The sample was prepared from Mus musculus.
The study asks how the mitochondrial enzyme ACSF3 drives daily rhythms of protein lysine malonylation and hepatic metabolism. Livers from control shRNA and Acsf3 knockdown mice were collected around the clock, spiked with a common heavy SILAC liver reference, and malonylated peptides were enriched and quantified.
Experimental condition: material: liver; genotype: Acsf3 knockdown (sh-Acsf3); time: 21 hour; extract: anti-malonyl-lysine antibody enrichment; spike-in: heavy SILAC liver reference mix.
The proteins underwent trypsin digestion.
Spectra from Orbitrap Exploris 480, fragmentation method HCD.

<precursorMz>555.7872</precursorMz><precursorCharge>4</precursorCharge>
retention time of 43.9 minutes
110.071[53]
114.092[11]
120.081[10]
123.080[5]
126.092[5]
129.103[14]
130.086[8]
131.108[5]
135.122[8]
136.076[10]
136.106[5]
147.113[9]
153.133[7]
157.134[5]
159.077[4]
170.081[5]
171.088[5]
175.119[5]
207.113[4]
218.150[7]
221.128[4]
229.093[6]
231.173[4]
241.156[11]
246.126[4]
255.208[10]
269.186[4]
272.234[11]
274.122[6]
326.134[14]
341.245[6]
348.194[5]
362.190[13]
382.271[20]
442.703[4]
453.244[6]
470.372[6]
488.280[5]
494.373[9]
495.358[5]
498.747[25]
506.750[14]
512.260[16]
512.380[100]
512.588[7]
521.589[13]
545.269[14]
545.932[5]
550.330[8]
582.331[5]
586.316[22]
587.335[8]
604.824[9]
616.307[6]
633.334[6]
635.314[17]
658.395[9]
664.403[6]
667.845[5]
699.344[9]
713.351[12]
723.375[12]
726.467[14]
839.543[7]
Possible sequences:
- RINMAHLC[Carbamidomethyl]IVGC[Carbamidomethyl]HAVNGVAK (confident)
Modified residues: carbamidomethylation on C8 and carbamidomethylation on C12
Monoisotopic mass: 2219.1238 Da
Precursor mass error: -1.8 ppm
Bonds covered: 13 of 19
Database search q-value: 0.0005
Annotation: y1 (147.113), y2 (218.150), y5 (488.280), y7 (658.395), y10++ (506.750), b5 (586.316), b6 (723.375), b6++ (362.190), b8++ (498.747), b10++ (604.824), b11++ (633.334), b12++ (713.351), b13+++ (521.589), b14+++ (545.269), b16+++ (616.307), b17+++ (635.314), y1-H2O (129.103), y1-NH3 (130.086), immonium H (110.071)